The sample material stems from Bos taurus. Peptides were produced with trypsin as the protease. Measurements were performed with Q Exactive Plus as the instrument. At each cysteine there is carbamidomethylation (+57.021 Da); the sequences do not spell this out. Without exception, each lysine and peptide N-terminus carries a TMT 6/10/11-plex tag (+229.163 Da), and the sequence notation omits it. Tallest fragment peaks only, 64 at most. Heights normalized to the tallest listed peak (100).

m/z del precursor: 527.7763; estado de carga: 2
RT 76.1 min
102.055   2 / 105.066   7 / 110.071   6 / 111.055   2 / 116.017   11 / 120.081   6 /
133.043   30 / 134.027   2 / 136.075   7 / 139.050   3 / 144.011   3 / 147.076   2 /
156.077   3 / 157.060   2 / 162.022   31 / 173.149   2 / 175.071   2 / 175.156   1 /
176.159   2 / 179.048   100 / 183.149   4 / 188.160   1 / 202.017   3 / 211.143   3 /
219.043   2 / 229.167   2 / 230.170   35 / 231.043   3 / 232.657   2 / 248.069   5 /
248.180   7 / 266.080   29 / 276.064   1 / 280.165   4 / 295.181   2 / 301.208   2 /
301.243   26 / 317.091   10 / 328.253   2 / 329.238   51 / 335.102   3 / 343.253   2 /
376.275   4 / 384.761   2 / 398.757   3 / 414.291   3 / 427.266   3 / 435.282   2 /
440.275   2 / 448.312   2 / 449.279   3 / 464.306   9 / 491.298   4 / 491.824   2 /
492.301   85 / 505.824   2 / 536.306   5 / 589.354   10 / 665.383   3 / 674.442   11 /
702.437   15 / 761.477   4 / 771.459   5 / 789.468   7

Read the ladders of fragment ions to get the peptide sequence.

Precursor neutral mass is 1053.538 Da (m/z 527.7763, charge state 2+).

b ions read from the N-terminal end; the starting point is a proton (1.007):
b1 329.238: +328.231 = V with the terminal +229.16
b2 492.301: +163.063 = Y
b3 589.354: +97.053 = P
b4 702.437: +113.083 = L/I
b5 789.468: +87.031 = S
From: last b ion; to: whole peptide (MH+ - H2O); difference: 247.07 = possibly C(+57.02) + S (order not shown)

Putting the steps together: VYPLS(247.07 Da). This is not a full sequence. Read L as L or I.

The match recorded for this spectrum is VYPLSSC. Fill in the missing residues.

- SC[Carbamidomethyl]: calculated 247.063, observed 247.07
Total: 1053.537 Da calculated, 1053.538 Da from the precursor.

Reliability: near certain
Labelled peaks: 133.04 = Imm-C(cam) | 136.08 = Imm-Y | 147.08 = internal-SS-28 | 157.06 = internal-SS-18 | 175.07 = internal-SS | 179.05 = y1 | 183.15 = internal-PL-28 | 211.14 = internal-PL | 230.17 = tag ion | 248.07 = y2-18 | 266.08 = y2 | 301.24 = a1 | 329.24 = b1 | 335.10 = y3-18 | 464.31 = a2 | 492.30 = b2 | 589.35 = b3 | 674.44 = a4 | 702.44 = b4 | 761.48 = a5 | 771.46 = b5-18 | 789.47 = b5